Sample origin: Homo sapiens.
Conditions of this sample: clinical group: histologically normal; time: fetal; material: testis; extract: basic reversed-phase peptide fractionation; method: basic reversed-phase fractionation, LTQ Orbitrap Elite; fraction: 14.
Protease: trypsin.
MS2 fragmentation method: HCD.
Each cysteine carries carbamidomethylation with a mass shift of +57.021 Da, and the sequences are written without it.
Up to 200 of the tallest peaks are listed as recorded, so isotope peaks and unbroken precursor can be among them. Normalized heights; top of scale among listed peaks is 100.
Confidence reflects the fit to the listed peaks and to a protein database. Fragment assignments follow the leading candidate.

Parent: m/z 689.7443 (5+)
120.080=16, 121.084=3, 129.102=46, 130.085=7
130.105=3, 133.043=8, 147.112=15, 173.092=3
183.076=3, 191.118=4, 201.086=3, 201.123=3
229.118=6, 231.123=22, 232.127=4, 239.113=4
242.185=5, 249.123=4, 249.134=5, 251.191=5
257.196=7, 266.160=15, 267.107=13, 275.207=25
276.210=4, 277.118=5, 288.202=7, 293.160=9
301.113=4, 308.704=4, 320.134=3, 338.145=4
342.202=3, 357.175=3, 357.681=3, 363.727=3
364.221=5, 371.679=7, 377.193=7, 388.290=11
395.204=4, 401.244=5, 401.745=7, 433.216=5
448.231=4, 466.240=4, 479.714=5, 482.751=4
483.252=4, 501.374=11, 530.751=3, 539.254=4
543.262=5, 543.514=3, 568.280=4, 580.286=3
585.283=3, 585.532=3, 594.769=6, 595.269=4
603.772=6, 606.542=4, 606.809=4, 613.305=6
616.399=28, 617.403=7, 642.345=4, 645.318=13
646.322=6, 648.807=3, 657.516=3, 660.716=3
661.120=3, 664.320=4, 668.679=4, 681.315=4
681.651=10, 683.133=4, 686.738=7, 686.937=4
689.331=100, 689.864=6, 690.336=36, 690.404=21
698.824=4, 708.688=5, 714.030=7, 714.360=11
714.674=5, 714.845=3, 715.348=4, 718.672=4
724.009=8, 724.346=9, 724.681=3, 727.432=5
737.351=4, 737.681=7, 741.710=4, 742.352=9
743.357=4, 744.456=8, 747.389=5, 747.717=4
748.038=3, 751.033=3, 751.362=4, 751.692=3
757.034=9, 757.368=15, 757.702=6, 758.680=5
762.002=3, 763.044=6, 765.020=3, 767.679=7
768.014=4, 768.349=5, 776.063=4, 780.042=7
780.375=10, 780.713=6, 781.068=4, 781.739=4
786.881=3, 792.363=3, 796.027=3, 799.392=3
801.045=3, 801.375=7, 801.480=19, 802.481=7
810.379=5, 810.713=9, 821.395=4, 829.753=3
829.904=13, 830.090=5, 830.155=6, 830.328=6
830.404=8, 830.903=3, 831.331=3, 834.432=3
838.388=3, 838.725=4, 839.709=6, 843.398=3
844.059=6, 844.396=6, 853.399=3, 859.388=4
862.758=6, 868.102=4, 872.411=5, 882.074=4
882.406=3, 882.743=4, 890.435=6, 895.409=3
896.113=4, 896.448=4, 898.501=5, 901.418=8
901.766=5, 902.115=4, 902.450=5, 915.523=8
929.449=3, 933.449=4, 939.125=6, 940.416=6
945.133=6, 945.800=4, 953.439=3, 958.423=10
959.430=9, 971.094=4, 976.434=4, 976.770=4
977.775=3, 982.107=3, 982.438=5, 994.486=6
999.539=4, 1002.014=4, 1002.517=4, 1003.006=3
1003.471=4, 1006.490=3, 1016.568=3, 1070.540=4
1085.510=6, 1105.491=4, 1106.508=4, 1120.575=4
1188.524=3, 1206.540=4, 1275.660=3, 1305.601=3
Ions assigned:
ion	m/z
y1-H2O	129.102
y5	616.399
y2	275.207
y7	801.480
immonium F	120.080
y1	147.112
b19+++ isotope	757.368
b2	266.160
int HE	267.107
y4	501.374
y18+++ isotope	714.360
y3	388.290
b8	958.423
b19+++	757.034
b18+++ isotope	724.346
b20+++ isotope	810.713
b8 isotope	959.430
b6	742.352
b18+++	724.009
y6	744.456
immonium C(cam)	133.043
y8	915.523
y18+++	714.030
y2-H2O	257.196
y1-NH3	130.085
y5 isotope	617.403
b6++	371.679
y7 isotope	802.481
b3-H2O	377.193
b21+++ isotope	844.396
b10++	603.772
b21+++	844.059
b5	613.305
b19+++ 2nd isotope	757.702
int DL	229.118
b18++	1085.510
b10-H2O++	594.769
b8-H2O	940.416
y8-NH3	898.501
int FE	277.118
b8++	479.714
b25+++ isotope	982.438
int IK	242.185
y7++	401.244
b2-NH3	249.134
y6-NH3++	364.221
y6-NH3	727.432
b20+++	810.379
y4++	251.191
y21+++ isotope	830.090
b6 isotope	743.357
y17++ isotope	1002.517
int HEA	338.145
b3	395.204
int FT	249.123
b10-H2O++ isotope	595.269
y18++	1070.540
y17++	1002.014
y9-NH3	999.539
b9	1105.491
y2 isotope	276.210
b22+++ 2nd isotope	882.743
y5++	308.704
b22+++	882.074
b10	1206.540
b4-H2O	448.231
int HE-CO	239.113
b4	466.240
int GQD	301.113
y22+++	868.102
b10-H2O	1188.524
y21+++	829.753
b11	1305.601
y6-H2O++	363.727
int EA-CO	173.092
y10-NH3++	580.286
y9	1016.568
b18+++ 2nd isotope	724.681
int TV	201.123
y1-H2O isotope	130.105
y11	1275.660
b22+++ isotope	882.406
int DLI	342.202
y16-NH3++	929.449
int EA	201.086
b7	843.398
b25+++	982.107
int HEA-H2O	320.134
int EA-H2O	183.076
int QDL	357.175
immonium F isotope	121.084
Suggested sequence: KHEAFETDFTVHKDRVNDVCTNGQDLIKK [99%]
Modified residues: only the fixed ones
Molecular formula: C148H234N44O49S
Precursor mass error: -1.2 ppm
Matched intensity: 48%
Bonds covered: 22 of 28
Protein: Spectrin alpha chain, non-erythrocytic 1 (SPTAN1, Q13813)
Protein positions: 1911-1939
Neutral mass: 3443.685 Da